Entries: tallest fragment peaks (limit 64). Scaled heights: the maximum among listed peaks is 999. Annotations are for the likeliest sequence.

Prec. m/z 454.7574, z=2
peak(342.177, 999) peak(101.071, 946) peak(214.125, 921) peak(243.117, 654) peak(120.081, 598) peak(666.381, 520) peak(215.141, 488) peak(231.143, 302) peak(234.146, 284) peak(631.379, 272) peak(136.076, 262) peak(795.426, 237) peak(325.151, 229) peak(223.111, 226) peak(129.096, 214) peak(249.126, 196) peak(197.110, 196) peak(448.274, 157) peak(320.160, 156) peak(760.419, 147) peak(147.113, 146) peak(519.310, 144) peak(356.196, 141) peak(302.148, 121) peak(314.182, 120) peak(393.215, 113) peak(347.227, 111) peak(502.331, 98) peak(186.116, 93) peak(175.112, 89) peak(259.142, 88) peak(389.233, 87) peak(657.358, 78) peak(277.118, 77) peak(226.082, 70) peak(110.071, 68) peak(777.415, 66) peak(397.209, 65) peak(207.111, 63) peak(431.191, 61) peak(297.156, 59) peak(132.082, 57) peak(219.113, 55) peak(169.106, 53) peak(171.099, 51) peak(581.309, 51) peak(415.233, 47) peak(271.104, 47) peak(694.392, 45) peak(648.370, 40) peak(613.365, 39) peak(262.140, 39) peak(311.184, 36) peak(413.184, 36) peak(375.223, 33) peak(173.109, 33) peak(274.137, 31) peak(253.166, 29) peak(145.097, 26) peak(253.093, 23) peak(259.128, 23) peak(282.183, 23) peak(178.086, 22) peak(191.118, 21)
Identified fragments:
y1 +K: 147.113
y2 +S: 234.146
y3 +I: 347.227
y4 +T: 448.274
y5 +A: 519.310
y6 +F: 666.381
y7 +E: 795.426
y6-H2O: 648.370
y7-H2O: 777.415
b6-H2O: 657.358
a2: 215.141
internal-FAT-H2O: 302.148
internal-FAT: 320.160
imm(F): 120.081
Sequences that fit:
1) LEFATISK - 99%
Modified residues: none | Formula: C42H69N9O13 | Monoisotopic mass: 907.5015 Da | Precursor error: -1.4 ppm | Observed mass: 907.500 Da | Residues the ladder does not order: none

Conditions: The digesting enzyme was trypsin.